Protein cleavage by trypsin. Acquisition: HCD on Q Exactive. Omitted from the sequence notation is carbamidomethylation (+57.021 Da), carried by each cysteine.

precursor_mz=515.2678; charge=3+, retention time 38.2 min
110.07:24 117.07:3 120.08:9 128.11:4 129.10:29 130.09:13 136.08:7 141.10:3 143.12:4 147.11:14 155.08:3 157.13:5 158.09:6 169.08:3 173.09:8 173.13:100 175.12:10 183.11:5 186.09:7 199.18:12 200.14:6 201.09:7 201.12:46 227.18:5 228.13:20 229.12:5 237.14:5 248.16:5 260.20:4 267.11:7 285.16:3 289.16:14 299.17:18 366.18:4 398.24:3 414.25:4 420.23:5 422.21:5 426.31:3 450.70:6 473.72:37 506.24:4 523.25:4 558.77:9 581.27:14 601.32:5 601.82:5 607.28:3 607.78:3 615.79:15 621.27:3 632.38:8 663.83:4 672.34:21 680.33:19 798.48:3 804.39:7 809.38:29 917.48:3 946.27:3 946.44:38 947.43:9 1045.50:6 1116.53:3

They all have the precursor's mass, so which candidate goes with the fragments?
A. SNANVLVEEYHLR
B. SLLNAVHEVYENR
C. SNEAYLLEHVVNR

B, SLLNAVHEVYENR.

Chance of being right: 0.99
Matched peaks:
110.07	imm H
136.08	imm Y
158.09	y(1)-NH3
173.13	a(2)
175.12	y(1)
183.11	b(2)-H2O
186.09	NA internal
199.18	LL-CO internal
200.14	LN-CO internal
201.12	b(2)
227.18	LL internal
228.13	LN internal
229.12	EV internal
237.14	VH internal
267.11	HE internal
285.16	NAV internal
289.16	y(2)
299.17	LNA internal
366.18	VHE internal
398.24	LNAV internal
422.21	NAVH internal
473.72	y(7)++
523.25	y(8)++
558.77	y(9)++
581.27	y(4)
607.28	y(10)-NH3++
607.78	y(10)-NH3++ M+1
615.79	y(10)++
663.83	y(11)-NH3++
672.34	y(11)++
680.33	y(5)
809.38	y(6)
946.44	y(7)
1045.50	y(8)
1116.53	y(9)